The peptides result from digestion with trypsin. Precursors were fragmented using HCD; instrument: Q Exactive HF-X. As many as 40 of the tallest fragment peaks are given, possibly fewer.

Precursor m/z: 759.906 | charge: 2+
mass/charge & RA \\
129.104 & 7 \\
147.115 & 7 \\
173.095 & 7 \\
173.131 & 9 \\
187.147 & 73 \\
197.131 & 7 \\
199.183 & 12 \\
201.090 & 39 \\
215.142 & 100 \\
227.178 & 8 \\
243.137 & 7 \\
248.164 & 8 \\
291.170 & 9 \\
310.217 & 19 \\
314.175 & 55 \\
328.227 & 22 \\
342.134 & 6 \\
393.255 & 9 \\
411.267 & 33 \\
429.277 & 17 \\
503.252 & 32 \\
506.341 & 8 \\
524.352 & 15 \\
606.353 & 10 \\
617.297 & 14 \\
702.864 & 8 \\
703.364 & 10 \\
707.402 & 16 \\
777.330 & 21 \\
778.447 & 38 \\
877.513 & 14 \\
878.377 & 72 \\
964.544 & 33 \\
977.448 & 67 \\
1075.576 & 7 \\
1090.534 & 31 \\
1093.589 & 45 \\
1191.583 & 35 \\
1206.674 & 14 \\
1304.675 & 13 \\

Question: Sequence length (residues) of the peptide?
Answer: 14 amino acid residues.

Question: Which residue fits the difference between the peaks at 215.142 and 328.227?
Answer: The step is 113.085; leucine or isoleucine (L/I) has residue mass 113.084 and matches it.

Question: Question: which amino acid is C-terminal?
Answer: Residue: lysine (K).

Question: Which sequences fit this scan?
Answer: TLLTLVTC(+57.02)NPDGSK
Match probability: 99%

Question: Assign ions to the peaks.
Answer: [(215.142, "b2"), (187.147, "a2"), (878.377, "y8"), (977.448, "y9"), (1191.583, "y11"), (411.267, "b4-H2O"), (503.252, "y5"), (1090.534, "y10"), (328.227, "b3"), (777.330, "y7"), (310.217, "b3-H2O"), (429.277, "b4"), (524.352, "b5-H2O"), (617.297, "y6"), (1304.675, "y12"), (199.183, "internal-LL-CO"), (291.170, "y3"), (227.178, "internal-LL"), (147.115, "y1"), (129.104, "y1-H2O"), (197.131, "b2-H2O")]
Apparently also in the isolation window: AELIESVATSTGLTK (2+), giving b2 201.090, y2 248.164, b3 314.175, y6 606.353, y7 707.402, y8 778.447, y9 877.513, y10 964.544, y11 1093.589, y12 1206.674